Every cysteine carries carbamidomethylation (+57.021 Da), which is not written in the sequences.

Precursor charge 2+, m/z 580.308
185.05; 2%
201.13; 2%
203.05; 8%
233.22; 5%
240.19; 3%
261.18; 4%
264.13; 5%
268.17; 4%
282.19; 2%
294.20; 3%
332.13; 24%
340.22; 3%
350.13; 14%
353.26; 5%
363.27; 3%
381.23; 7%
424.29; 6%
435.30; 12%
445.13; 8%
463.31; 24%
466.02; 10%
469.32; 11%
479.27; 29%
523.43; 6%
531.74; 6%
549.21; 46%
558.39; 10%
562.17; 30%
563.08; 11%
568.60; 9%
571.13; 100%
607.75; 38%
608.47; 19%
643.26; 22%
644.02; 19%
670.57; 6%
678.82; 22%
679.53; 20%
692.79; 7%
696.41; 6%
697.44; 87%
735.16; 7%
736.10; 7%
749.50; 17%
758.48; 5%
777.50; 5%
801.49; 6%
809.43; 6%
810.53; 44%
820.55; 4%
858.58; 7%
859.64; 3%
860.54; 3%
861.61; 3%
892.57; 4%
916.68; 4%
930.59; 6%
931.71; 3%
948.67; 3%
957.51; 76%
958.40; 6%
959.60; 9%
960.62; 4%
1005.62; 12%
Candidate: TTFIIDEQGK[Label:13C(6)15N(2)]
Confidence: 99%
Mods: a heavy SILAC label on K10 | Calculated mass: 1158.6012 Da | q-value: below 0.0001 | Taxon: Staphylococcus aureus | Measured neutral mass: 1158.601 Da | Order taken from the database: I5-D6
Assignments:
203.05 → b2
332.13 → b3-H2O
350.13 → b3
435.30 → a4
463.31 → b4
469.32 → y4
479.27 → y8++
558.39 → b5-H2O
571.13 → parent-H2O++
697.44 → y6
810.53 → y7
820.55 → b7
930.59 → b8-H2O
931.71 → b8-H2O M+1
948.67 → b8
957.51 → y8
958.40 → y8 M+1
1005.62 → b9

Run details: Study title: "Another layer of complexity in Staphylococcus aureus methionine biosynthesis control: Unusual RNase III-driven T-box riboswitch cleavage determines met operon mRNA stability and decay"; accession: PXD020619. The sample derives from Staphylococcus aureus subsp. aureus str. Newman. Recorded for this sample: strain: Newman; material: cells; medium: chemically defined medium without methionine; treatment: methionine addition after methionine deprivation; dose: 10 mM methionine. The enzyme used for digestion was trypsin. The fragment scans are low resolution (about ±0.5 m/z).